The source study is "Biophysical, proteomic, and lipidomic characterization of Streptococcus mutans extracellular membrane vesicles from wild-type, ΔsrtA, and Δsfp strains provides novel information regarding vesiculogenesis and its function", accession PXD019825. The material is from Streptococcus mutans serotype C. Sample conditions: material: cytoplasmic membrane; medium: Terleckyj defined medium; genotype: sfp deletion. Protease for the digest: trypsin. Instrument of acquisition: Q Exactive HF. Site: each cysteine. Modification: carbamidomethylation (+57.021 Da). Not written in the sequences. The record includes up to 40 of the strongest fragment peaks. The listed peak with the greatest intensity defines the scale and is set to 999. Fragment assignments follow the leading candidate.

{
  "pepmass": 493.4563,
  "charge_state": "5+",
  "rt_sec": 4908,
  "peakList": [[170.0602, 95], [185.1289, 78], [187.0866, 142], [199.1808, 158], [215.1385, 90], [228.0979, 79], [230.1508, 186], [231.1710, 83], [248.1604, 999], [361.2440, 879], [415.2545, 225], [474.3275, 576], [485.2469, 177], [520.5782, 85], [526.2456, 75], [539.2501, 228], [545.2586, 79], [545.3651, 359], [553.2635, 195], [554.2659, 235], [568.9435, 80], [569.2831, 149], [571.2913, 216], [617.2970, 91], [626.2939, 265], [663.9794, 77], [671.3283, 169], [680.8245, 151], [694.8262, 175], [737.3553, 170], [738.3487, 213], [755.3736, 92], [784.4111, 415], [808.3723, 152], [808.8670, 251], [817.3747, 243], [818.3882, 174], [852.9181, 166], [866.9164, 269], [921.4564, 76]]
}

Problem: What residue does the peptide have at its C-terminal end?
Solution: K = lysine.

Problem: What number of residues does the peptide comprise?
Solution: 21 amino acid residues.

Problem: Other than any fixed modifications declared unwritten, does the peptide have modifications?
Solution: None.

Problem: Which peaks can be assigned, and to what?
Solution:
* 185.1289 = internal AI
* 215.1385 = internal LT
* 230.1508 = y2-H2O
* 248.1604 = y2
* 361.2440 = y3
* 474.3275 = y4
* 485.2469 = b4
* 526.2456 = b13(3+)
* 545.2586 = b14(3+)
* 545.3651 = y5
* 617.2970 = b10-H2O(2+)
* 626.2939 = b10(2+)
* 663.9794 = b17(3+)
* 671.3283 = b5
* 694.8262 = b11(2+)
* 738.3487 = b12(2+)
* 784.4111 = b6
* 808.3723 = b14-H2O(2+)
* 808.8670 = b14-NH3(2+)
* 817.3747 = b14(2+)
* 866.9164 = b15(2+)
* 921.4564 = b7

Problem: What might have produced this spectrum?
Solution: NVRDWIHTNDHSTGVWAILTK
Estimated probability: 99%

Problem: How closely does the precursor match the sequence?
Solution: The m/z calculates to 493.4564, so the error is -0.2 ppm.

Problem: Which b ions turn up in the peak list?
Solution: b4, b5, b6, b7, b10, b11, b12, b13, b14, b15 and b17.

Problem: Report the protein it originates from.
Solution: dTDP-glucose 4,6-dehydratase (rmlB, P95780), residues 223 to 243.

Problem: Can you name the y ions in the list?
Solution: y2, y3, y4 and y5.